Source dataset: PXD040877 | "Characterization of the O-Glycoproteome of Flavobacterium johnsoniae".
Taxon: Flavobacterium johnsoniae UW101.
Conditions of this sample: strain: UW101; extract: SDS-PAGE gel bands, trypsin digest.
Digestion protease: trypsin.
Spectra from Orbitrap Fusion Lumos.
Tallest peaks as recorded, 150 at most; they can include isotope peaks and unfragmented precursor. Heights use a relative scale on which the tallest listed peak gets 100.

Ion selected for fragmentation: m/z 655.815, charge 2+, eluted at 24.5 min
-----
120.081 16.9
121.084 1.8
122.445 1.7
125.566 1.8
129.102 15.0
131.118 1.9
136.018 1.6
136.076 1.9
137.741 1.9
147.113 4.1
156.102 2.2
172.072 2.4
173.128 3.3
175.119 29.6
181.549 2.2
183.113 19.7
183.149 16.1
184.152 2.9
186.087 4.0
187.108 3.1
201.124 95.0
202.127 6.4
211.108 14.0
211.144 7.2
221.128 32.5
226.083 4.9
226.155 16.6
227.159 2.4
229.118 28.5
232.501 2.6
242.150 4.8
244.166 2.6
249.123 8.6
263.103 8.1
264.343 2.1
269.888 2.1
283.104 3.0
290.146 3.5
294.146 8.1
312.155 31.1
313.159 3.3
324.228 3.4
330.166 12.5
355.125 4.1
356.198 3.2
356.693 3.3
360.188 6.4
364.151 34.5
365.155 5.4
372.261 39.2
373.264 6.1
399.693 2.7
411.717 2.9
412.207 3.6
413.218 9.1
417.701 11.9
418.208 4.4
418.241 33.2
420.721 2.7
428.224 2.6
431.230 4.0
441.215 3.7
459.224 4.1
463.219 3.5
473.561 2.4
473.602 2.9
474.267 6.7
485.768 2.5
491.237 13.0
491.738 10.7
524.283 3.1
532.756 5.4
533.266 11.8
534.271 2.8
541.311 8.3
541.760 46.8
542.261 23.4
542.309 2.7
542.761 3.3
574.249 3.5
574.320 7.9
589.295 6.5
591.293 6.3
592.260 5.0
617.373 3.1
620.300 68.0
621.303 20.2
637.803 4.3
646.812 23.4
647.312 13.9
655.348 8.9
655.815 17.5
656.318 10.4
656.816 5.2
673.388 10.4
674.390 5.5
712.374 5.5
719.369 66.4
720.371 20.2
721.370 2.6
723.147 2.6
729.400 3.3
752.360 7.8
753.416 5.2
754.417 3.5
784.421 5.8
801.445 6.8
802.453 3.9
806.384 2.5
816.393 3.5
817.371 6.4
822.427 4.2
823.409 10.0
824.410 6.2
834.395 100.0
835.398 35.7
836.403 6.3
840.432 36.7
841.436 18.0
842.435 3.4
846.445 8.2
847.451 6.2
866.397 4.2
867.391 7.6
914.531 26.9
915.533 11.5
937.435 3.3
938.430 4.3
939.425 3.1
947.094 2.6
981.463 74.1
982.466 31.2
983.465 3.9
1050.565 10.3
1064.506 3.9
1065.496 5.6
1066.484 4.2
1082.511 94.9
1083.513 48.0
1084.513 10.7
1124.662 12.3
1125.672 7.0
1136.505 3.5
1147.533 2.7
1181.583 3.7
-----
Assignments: imm(F) = 120.08, imm(F) M+1 = 121.08, y1 = 175.12, int. VS = 187.11, a2 = 201.12, a2 M+1 = 202.13, b2-H2O = 211.11, int. TF-CO = 221.13, b2 = 229.12, int. TF = 249.12, int. FD = 263.10, y2 = 290.15, b3-H2O = 312.16, b3-H2O M+1 = 313.16, b3 = 330.17, y6++ = 360.19, int. TFD = 364.15, int. TFD M+1 = 365.16, y7++ = 417.70, y3 = 418.24, b4-H2O = 459.22, int. VTFD = 463.22, y8++ = 491.24, y8++ M+1 = 491.74, y9-H2O++ = 532.76, y4 = 533.27, y4 M+1 = 534.27, y9++ = 541.76, y9++ M+1 = 542.26, y9++ M+2 = 542.76, b5-H2O = 574.25, y10++ = 591.29, b5 = 592.26, y5 = 620.30, y5 M+1 = 621.30, prec-H2O++ = 646.81, prec-H2O++ M+1 = 647.31, prec++ = 655.82, prec++ M+1 = 656.32, prec++ M+2 = 656.82, y6 = 719.37, y6 M+1 = 720.37, y6 M+2 = 721.37, y7-H2O = 816.39, y7-NH3 = 817.37, y7 = 834.40, y7 M+1 = 835.40, y7 M+2 = 836.40, y8 = 981.46, y8 M+1 = 982.47, y8 M+2 = 983.47, y9-H2O = 1064.51, y9 = 1082.51, y9 M+1 = 1083.51, y9 M+2 = 1084.51, b10 = 1136.51, y10 = 1181.58
Likeliest peptide: EVTFDVSDKDR, 99%
Chemical formula: C55H87N15O22; Monoisotopic mass: 1309.6150 Da; Matched intensity: 68%; Cleavages seen: 10 of 10; Source protein: Uncharacterized protein (Fjoh_0601, A5FMD1); Location: 575-585; Observed mass: 1309.615 Da; Order not shown by the fragments: none